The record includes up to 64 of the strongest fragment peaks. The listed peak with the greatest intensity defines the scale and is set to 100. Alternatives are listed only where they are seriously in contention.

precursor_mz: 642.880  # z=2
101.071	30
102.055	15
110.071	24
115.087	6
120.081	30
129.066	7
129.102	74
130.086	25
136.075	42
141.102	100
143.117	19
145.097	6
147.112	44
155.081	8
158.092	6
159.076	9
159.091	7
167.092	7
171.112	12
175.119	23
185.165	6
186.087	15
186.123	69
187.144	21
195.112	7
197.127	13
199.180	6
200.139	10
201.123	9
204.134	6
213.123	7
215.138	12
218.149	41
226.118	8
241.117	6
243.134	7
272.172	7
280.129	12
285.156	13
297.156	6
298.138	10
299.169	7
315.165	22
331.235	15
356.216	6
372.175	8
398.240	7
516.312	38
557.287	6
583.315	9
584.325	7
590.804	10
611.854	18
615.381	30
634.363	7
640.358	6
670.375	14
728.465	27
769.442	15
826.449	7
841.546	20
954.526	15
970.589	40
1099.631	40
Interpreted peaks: immonium Q 101.071, immonium E 102.055, y(1)-H2O+ 129.102, y(1)-NH3+ 130.086, y(1)+ 147.112, internal-GQ-CO 158.092, internal-GQ 186.087, b(1)+ 186.123, y(2)-H2O+ 200.139, y(2)-NH3+ 201.123, internal-EL-CO 215.138, y(2)+ 218.149, internal-EL 243.134, internal-VGQ 285.156, b(2)-H2O+ 297.156, b(2)-NH3+ 298.138, internal-GQI 299.169, b(2)+ 315.165, y(3)+ 331.235, internal-ELL 356.216, internal-EEL 372.175, internal-LVGQ 398.240, y(5)+ 516.312, b(4)+ 557.287, y(6)+ 615.381, prec-NH3++ 634.363, b(5)+ 670.375, y(7)+ 728.465, b(6)+ 769.442, y(8)+ 841.546, b(8)+ 954.526, y(9)+ 970.589, y(10)+ 1099.631
Suggested sequence: (cam)-KEELLVGQIAK
Match confidence: more likely than not, 80%
Could also be: K(cam)EELLVGQIAK (less likely, 5%)
Organism: Phaeodactylum tricornutum

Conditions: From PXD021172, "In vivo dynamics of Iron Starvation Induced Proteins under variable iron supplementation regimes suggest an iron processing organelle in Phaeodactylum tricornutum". Species: Phaeodactylum tricornutum. Sample details: material: cells. enzyme=trypsin. MS/MS acquired on Q Exactive Plus.